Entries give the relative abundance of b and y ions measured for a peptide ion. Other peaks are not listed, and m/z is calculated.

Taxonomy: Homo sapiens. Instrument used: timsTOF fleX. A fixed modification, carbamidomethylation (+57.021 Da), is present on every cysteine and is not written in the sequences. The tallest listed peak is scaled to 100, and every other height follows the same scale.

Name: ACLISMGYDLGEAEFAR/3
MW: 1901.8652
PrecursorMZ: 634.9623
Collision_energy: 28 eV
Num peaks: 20
345.159 43 b3
393.224 32 y3
446.730 32 y8^2+
458.243 33 b4
504.243 50 y9^2+
522.267 26 y4
545.275 23 b5
593.304 66 y5
676.316 35 b6
679.806 6 y12^2+
722.347 100 y6
723.322 34 y13^2+
733.337 27 b7
779.368 29 y7
892.452 22 y8
896.400 6 b8
1007.479 24 y9
1011.427 31 b9
1227.564 26 y11
1310.576 18 b12

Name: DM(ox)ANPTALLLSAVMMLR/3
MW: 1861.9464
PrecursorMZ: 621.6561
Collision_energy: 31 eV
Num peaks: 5
419.243 100 y3
517.298 64 y9^2+
550.284 65 y4
830.371 59 b8
920.506 78 y8

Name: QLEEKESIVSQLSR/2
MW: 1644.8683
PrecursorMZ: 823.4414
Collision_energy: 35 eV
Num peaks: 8
590.326 40 y5
689.394 86 y6
757.373 100 b6
844.405 100 b7
889.510 86 y8
1018.553 24 y9
1056.557 90 b9
1146.648 72 y10

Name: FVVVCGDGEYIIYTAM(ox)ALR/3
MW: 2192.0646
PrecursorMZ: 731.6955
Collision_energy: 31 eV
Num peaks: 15
421.215 54 y7^2+
445.281 29 b4
506.276 100 y4
534.299 81 y9^2+
577.313 41 y5
678.360 75 y6
777.360 84 b7
794.887 84 y14^2+
841.424 58 y7
954.508 25 y8
963.424 71 b9
1023.505 51 y18^2+
1126.487 11 b10
1239.571 50 b11
1352.656 55 b12

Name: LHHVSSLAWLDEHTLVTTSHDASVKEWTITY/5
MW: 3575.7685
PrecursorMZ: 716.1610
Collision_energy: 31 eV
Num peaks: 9
388.209 64 b3
516.275 100 b9^2+
572.817 77 b10^2+
574.310 94 b5
845.463 73 b8
870.447 54 b15^2+
940.477 57 y7
1021.029 22 b18^2+
1217.082 47 y21^2+

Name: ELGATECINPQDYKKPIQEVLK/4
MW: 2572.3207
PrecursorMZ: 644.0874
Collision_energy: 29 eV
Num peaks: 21
300.155 74 b3
365.229 56 y6^2+
371.193 100 b4
488.308 48 y4
541.850 98 y9^2+
601.283 50 b6
616.366 49 y5
623.382 65 y10^2+
680.895 56 y11^2+
729.451 39 y6
744.925 73 y12^2+
761.313 39 b7
793.451 62 y13^2+
826.503 78 y7
850.473 39 y14^2+
874.420 37 b15^2+
907.015 98 y15^2+
954.598 41 y8
987.030 76 y16^2+
988.440 41 b9
1051.551 33 y17^2+

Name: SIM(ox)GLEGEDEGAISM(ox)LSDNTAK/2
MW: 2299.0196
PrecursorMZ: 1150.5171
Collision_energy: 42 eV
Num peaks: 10
348.159 15 b3
518.264 44 b5
635.299 78 y6
647.307 100 b6
982.451 41 y9
1077.440 36 b10
1134.462 47 b11
1205.499 69 b12
1318.583 17 b13
1352.636 20 y13

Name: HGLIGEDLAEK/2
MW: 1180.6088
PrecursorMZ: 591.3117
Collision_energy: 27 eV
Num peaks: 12
276.155 44 y2
421.256 100 b4
460.277 37 y4
704.346 41 y6
722.347 70 b7
761.368 37 y7
835.431 23 b8
874.452 63 y8
906.468 60 b9
987.536 47 y9
1035.510 21 b10
1044.557 13 y10

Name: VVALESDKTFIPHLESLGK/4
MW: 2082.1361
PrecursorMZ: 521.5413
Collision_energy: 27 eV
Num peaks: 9
404.250 46 y4
440.748 61 y8^2+
533.293 47 y5
646.377 42 y6
783.436 57 y7
786.425 100 y14^2+
850.946 74 y15^2+
880.489 40 y8
993.573 8 y9

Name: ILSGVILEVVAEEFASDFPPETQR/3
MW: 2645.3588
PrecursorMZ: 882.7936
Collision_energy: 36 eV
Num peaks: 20
303.178 5 y2
364.190 50 y6^2+
404.225 19 y3
470.297 41 b5
583.381 61 b6
630.321 32 y5
727.373 100 y6
812.368 25 y14^2+
825.508 23 b8
861.902 45 y15^2+
874.442 24 y7
924.576 37 b9
989.469 16 y8
1023.645 26 b10
1076.501 20 y9
1094.682 23 b11
1147.538 21 y10
1223.725 17 b12
1352.767 7 b13
1570.873 9 b15

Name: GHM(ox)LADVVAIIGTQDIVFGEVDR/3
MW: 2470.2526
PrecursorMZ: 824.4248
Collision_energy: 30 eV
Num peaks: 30
512.268 76 b10^2+
518.257 49 y4
526.244 47 b5
568.810 41 b11^2+
575.278 43 y5
597.321 51 b12^2+
639.820 100 y11^2+
647.845 43 b13^2+
668.331 49 y12^2+
711.874 20 b14^2+
722.347 40 y6
769.388 44 b15^2+
816.933 59 y15^2+
821.415 21 y7
825.930 40 b16^2+
839.408 38 b8
875.464 17 b17^2+
910.445 14 b9
934.499 43 y8
948.998 65 b18^2+
1023.529 35 b10
1042.030 31 b20^2+
1049.526 32 y9
1091.564 51 b21^2+
1136.613 33 b11
1149.078 33 b22^2+
1177.585 22 y10
1278.632 14 y11
1335.654 14 y12
1561.822 24 y14

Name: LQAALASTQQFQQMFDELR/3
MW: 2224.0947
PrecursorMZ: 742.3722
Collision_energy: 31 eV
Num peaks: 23
288.203 9 y2
313.187 44 b3
417.246 29 y3
497.308 32 b5
532.273 63 y4
533.753 59 y8^2+
568.345 52 b6
607.287 55 y9^2+
655.377 30 b7
671.316 52 y10^2+
679.341 80 y5
785.870 42 y12^2+
810.381 23 y6
829.386 68 y13^2+
864.904 100 y14^2+
884.484 38 b9
938.440 40 y7
956.965 75 y16^2+
1012.542 48 b10
1066.499 45 y8
1159.611 18 b11
1213.567 34 y9
1341.626 36 y10

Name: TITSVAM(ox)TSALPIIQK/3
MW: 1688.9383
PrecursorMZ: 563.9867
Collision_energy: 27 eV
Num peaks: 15
275.171 31 y2
299.700 69 y5^2+
501.340 17 y4
502.287 24 b5
573.324 42 b6
598.392 100 y5
644.371 63 y12^2+
711.476 14 y6
720.360 45 b7
738.411 54 y14^2+
782.513 59 y7
869.545 24 y8
908.439 22 b9
970.593 34 y9
1188.666 26 y11